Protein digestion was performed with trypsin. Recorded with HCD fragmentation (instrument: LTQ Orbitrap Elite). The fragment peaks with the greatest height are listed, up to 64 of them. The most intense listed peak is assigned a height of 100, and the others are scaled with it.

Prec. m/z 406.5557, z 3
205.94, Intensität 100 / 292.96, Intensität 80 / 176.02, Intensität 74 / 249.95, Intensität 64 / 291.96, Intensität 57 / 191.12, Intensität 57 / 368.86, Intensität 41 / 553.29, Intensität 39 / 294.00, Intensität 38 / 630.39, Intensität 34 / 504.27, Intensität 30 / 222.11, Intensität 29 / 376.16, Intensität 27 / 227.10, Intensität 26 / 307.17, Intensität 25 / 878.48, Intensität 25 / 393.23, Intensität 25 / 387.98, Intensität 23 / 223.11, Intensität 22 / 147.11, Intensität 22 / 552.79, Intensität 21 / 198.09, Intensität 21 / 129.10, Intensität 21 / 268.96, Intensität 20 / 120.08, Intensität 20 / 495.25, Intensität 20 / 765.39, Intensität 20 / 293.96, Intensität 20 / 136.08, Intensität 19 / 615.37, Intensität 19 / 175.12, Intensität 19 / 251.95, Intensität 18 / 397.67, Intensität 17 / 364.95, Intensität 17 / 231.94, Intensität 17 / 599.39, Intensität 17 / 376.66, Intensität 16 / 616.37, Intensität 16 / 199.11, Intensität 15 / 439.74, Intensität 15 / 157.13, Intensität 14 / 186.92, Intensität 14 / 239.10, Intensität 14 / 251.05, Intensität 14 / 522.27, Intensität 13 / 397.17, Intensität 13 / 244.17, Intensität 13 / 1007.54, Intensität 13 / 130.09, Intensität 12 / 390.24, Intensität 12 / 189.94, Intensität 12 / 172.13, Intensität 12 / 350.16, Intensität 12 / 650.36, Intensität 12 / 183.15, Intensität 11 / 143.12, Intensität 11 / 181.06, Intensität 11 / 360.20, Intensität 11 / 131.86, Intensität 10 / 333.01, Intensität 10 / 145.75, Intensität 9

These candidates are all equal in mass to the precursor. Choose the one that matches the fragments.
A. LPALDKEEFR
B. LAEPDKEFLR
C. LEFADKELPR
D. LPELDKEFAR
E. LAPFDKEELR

D, i.e. LPELDKEFAR.

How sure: 0.99
What each peak is: 368.86 is y9+++ | 504.27 is y8++ | 878.48 is y7 | 393.23 is y3 | 552.79 is y9++ | 120.08 is Imm-F | 495.25 is y8-H2O++ | 765.39 is y6 | 175.12 is y1 | 439.74 is y7++ | 522.27 is y4 | 650.36 is y5 | 183.15 is a2